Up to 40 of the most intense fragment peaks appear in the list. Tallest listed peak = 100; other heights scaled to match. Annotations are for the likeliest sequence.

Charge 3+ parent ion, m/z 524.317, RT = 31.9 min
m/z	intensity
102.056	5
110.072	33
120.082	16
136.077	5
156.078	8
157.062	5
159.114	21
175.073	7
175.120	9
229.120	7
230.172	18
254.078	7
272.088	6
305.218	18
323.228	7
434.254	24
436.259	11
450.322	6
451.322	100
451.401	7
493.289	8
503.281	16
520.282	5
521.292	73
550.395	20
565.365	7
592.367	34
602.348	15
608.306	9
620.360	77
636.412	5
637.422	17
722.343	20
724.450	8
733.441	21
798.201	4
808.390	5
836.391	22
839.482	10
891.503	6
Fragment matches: 451.32 -> y1 +K[TMTpro]; 550.40 -> y2 +V; 637.42 -> y3 +S; 724.45 -> y4 +S; 434.25 -> b1 +[TMTpro]-E; 521.29 -> b2 +S; 620.36 -> b3 +V; 733.44 -> b4 +L; 503.28 -> b2-H2O; 602.35 -> b3-H2O; 493.29 -> a2; 592.37 -> a3; 157.06 -> int. SS-H2O; 175.07 -> int. SS; 102.06 -> immonium E; 305.22 -> whole tag
Shortlist:
1. [TMTpro]-ESVLNSSVK[TMTpro], 99%
Formula: C56[13C]14H121N13[15N]4O22
Monoisotopic mass: 1569.9223 Da
Backbone bonds with an ion: 8 of 8
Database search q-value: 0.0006
Observed mass: 1569.929 Da
Residues the ladder does not order: none

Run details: The sample derives from Mus musculus. Sample conditions: material: medial prefrontal cortex. The sample was digested using trypsin. Recorded on Orbitrap Fusion Lumos.